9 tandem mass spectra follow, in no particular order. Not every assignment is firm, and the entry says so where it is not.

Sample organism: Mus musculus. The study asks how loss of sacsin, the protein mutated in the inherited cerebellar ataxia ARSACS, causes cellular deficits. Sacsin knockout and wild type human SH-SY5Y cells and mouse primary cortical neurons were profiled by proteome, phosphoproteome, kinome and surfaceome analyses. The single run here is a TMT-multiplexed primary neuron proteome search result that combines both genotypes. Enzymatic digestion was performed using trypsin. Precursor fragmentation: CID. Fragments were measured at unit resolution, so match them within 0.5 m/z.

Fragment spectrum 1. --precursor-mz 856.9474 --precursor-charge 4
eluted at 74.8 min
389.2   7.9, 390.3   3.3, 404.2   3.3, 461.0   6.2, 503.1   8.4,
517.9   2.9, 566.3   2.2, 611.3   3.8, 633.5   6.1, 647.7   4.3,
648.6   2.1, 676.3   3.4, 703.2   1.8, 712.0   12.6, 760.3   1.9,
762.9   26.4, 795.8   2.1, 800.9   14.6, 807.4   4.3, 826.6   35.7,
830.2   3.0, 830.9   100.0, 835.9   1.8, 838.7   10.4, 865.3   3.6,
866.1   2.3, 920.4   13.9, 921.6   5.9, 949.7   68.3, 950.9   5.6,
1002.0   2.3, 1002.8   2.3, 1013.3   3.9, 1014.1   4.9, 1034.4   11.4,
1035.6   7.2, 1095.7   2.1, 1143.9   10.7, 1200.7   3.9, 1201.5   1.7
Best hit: (tmt)-AVPNPVINPYQPAPPSGYFM(cam)AAIPQTQNR - 0.25; or another sequence or form - 0.75
Explained peaks: 1002.0 y_18^2+, 611.3 b_4, 807.4 b_6 +PV, 920.4 b_7 +I, 1034.4 b_8 +N, 712.0 b_11^2+ +PYQ

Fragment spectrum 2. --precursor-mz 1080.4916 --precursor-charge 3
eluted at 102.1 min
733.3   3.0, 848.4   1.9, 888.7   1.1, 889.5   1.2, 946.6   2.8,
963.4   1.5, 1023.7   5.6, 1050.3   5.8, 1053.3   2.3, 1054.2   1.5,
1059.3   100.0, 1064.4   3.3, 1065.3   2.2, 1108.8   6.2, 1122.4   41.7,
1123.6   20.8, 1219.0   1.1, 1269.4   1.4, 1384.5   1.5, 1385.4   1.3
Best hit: (tmt)-EEETSSMVPQDPEDELETDDPEMK(tmt) as its M+1 isotope - 0.90
Explained peaks: 733.3 y_4, 848.4 y_5 +D, 963.4 y_6 +D, 1064.4 y_7 +T, 946.6 y_14^2+, 1059.3 y_16^2+ +PQ, 1108.8 y_17^2+ +V, 1122.4 b_8, 1023.7 b_16^2+, 1065.3 y_7 isotope, 1123.6 b_8 isotope

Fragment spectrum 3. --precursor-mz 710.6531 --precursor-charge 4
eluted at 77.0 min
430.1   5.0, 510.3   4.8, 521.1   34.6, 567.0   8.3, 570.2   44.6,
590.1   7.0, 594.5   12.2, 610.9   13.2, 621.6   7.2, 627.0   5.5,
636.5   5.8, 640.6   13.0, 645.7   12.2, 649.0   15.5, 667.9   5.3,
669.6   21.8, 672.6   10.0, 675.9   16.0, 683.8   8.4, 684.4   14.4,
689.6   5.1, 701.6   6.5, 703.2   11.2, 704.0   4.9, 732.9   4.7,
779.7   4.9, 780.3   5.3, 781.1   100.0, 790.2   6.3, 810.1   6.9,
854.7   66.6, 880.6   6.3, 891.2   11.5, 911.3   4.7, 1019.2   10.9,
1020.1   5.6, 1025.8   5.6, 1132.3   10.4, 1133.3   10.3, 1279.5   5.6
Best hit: (tmt)-SLC(cam)LSN(deam)GGIFPETHRPLLLQK(tmt) - 0.90
Explained peaks: 667.9 y_9^2+, 781.1 y_11^2+ +PE, 521.1 y_11^3+, 854.7 y_12^2+ +F, 570.2 y_12^3+, 645.7 y_15^3+ +GGI, 430.1 b_2 +(tmt)-SL, 590.1 b_3 +C(cam), 703.2 b_4 +L, 790.2 b_5 +S, 1019.2 b_8 +N(deam)GG, 1132.3 b_9 +I, 567.0 b_9^2+, 1279.5 b_10 +F, 640.6 b_10^2+, 1020.1 b_8 isotope

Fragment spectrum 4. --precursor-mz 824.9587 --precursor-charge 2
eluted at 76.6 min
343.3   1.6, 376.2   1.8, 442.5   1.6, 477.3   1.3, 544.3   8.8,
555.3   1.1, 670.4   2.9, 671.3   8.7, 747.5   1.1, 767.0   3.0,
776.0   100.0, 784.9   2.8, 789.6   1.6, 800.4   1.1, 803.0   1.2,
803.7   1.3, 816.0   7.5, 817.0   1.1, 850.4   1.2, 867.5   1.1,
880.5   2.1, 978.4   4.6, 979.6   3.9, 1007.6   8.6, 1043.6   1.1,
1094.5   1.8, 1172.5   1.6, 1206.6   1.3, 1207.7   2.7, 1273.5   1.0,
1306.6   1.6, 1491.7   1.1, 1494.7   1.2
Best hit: (tmt)-LVLDEN(deam)EETK(tmt) - 0.75; or another sequence or form - 0.25
Explained peaks: 376.2 y_1 +K(tmt), 477.3 y_2 +T, 1207.7 y_8, 670.4 b_4, 1043.6 b_7 +EN(deam)E, 816.0 precursor-H2O^2+

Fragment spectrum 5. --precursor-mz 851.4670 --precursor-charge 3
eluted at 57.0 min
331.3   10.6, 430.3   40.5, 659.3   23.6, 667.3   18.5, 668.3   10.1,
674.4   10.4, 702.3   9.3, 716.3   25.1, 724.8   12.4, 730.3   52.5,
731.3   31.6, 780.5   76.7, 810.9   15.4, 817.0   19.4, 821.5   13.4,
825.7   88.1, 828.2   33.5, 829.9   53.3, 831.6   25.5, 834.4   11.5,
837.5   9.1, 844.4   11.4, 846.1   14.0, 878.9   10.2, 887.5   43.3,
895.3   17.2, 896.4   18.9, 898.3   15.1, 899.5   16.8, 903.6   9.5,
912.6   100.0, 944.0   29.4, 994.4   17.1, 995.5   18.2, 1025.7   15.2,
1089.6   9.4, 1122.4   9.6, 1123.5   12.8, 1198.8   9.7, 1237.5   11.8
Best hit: (tmt)-LGQSDPAPLQH(cam)QVDIYQK(tmt) - 0.90
Explained peaks: 667.3 y_3 +YQK(tmt), 780.5 y_4 +I, 895.3 y_5 +D, 994.4 y_6 +V, 1122.4 y_7 +Q, 828.2 y_11^2+, 730.3 b_5, 898.3 b_7 +PA, 995.5 b_8 +P, 716.3 b_11^2+ +LQH(cam), 829.9 b_13^2+ +QV, 702.3 a_5, 668.3 y_3 isotope, 731.3 b_5 isotope

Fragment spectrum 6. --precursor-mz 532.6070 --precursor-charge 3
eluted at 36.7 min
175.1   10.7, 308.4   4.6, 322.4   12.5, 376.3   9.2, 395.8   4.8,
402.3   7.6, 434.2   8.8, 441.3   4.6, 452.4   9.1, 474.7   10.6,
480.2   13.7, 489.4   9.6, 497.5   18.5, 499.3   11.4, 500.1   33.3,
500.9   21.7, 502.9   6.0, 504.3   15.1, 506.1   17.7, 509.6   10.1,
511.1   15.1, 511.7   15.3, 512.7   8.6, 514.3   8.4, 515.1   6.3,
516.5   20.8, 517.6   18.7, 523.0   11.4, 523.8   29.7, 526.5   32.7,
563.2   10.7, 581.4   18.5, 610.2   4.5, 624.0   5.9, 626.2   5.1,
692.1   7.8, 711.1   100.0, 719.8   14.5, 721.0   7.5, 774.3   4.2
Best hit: (tmt)-RQEFLEEGSDR as its M+1 isotope - 0.99
Explained peaks: 175.1 y_1 +R, 434.2 y_4 +GSD, 563.2 y_5 +E, 692.1 y_6 +E, 514.3 b_2 +(tmt)-RQ, 322.4 b_3^2+ +E, 395.8 b_4^2+ +F, 452.4 b_5^2+ +L, 581.4 b_7^2+ +EE, 610.2 b_8^2+ +G, 711.1 b_10^2+ +SD, 526.5 precursor-H2O^3+

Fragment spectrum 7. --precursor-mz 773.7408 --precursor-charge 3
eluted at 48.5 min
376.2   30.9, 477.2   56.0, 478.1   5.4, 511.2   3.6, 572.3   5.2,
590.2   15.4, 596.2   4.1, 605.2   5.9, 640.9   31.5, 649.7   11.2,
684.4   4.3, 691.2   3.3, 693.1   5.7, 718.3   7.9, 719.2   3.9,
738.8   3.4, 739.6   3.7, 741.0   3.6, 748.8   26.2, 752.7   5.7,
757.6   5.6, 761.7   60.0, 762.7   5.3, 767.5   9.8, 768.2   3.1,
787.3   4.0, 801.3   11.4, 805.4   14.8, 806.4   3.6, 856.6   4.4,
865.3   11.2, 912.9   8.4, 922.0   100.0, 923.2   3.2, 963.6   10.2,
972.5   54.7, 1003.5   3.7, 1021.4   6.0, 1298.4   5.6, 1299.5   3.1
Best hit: (tmt)-YANLSSSSSTASESQLTK(tmt) - 0.99
Explained peaks: 376.2 y_1 +K(tmt), 477.2 y_2 +T, 590.2 y_3 +L, 718.3 y_4 +Q, 805.4 y_5 +S, 511.2 y_7^2+ +SE, 640.9 y_10^2+ +STA, 691.2 b_4, 865.3 b_6 +SS, 1298.4 b_11, 649.7 b_11^2+, 757.6 b_13^2+ +SE, 801.3 b_14^2+ +S, 922.0 b_16^2+ +QL, 972.5 b_17^2+ +T, 572.3 y_3-H2O, 787.3 y_5-H2O, 1003.5 y_7-H2O, 605.2 b_10-H2O^2+, 748.8 b_13-H2O^2+, 912.9 b_16-H2O^2+, 963.6 y_17^2+ or b_17-H2O^2+, 767.5 precursor-H2O^3+, 478.1 y_2 isotope, 719.2 y_4 isotope, 806.4 y_5 isotope, 1299.5 b_11 isotope

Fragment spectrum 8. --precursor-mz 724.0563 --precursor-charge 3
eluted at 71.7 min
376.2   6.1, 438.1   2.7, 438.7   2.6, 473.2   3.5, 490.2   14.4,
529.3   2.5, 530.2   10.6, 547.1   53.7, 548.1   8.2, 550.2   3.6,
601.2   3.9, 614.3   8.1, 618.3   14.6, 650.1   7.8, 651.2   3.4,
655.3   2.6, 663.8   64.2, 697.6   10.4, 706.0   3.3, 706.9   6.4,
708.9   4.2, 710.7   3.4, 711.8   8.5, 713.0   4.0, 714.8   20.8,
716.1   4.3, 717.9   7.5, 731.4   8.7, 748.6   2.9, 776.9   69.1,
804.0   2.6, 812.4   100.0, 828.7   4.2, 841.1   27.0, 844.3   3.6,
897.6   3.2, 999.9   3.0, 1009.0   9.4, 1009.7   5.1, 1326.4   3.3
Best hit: (tmt)-TYSW(diox)DNAQVILAGNK(tmt) - 0.35; or another sequence or form - 0.65
Explained peaks: 376.2 y_1 +K(tmt), 490.2 y_2 +N, 547.1 y_3 +G, 618.3 y_4 +A, 731.4 y_5 +L, 550.2 b_7^2+, 614.3 b_8^2+ +Q, 1326.4 b_9 +V, 663.8 b_9^2+, 776.9 b_11^2+ +IL, 812.4 b_12^2+ +A, 841.1 b_13^2+ +G, 473.2 y_2-NH3, 529.3 y_3-H2O, 530.2 y_3-NH3, 601.2 y_4-NH3, 711.8 b_10-H2O^2+ or b_10-NH3^2+, 548.1 y_3 isotope

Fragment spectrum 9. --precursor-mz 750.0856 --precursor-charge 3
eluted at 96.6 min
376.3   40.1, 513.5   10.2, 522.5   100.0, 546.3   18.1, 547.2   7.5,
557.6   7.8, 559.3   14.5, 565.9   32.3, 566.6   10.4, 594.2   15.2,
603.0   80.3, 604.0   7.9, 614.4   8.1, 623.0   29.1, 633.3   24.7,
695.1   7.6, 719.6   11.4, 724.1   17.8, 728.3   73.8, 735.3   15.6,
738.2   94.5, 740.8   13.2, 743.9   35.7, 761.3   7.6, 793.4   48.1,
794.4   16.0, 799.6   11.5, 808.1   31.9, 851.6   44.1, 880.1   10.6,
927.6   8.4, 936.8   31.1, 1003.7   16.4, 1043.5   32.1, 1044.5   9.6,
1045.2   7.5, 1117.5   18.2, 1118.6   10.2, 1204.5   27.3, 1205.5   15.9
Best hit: (tmt)-ETVSFPLNSPGQQSGLK(tmt) as its M+1 isotope - 0.99
Explained peaks: 376.3 y_1 +K(tmt), 546.3 y_3 +GL, 633.3 y_4 +S, 761.3 y_5 +Q, 1043.5 y_8 +PGQ, 522.5 y_8^2+, 565.9 y_9^2+ +S, 623.0 y_10^2+ +N, 728.3 y_12^2+ +PL, 793.4 b_5, 1003.7 b_7 +PL, 1117.5 b_8 +N, 1204.5 b_9 +S, 603.0 b_9^2+, 808.1 b_13^2+, 851.6 b_14^2+ +S, 880.1 b_15^2+ +G, 936.8 b_16^2+ +L, 927.6 b_16-H2O^2+, 559.3 b_3 or b_8^2+, 547.2 y_3 isotope, 794.4 b_5 isotope, 1044.5 y_8 isotope, 1118.6 b_8 isotope, 1205.5 b_9 isotope